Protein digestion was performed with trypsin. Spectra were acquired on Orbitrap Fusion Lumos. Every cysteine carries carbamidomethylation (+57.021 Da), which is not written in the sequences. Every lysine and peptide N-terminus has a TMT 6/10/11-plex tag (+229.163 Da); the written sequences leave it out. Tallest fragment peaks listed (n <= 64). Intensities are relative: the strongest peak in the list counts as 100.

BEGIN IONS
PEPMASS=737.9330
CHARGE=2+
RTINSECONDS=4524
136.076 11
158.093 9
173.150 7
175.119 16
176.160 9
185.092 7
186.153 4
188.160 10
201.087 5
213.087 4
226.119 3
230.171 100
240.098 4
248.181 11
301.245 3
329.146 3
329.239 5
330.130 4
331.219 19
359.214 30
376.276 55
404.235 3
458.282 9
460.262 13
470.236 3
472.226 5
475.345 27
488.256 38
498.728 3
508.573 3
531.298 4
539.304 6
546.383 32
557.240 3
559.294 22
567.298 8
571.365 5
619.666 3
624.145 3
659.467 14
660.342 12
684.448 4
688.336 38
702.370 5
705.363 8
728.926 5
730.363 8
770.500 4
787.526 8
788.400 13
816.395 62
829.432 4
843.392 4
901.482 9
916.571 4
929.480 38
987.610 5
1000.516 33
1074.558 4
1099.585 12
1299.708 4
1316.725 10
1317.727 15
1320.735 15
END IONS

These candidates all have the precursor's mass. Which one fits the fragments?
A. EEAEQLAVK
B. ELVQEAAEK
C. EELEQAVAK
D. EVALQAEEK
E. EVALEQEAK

Answer: A (EEAEQLAVK). Matched b and y ions by option: 15 for A, 4 for B, 7 for C, 4 for D and 4 for E.

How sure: 0.99
Peak assignments: internal EA = 201.087, cleaved tag = 230.171, internal AEQ = 329.146, internal EAE = 330.130, a1 = 331.219, b1 = 359.214, y1 = 376.276, a2 = 460.262, y2 = 475.345, b2 = 488.256, a3 = 531.298, y3 = 546.383, b3 = 559.294, y4 = 659.467, a4 = 660.342, b4 = 688.336, prec-H2O 2+ = 728.926, y5-NH3 = 770.500, y5 = 787.526, a5 = 788.400, b5 = 816.395, a6 = 901.482, y6 = 916.571, b6 = 929.480, y7 = 987.610, b7 = 1000.516, b8 = 1099.585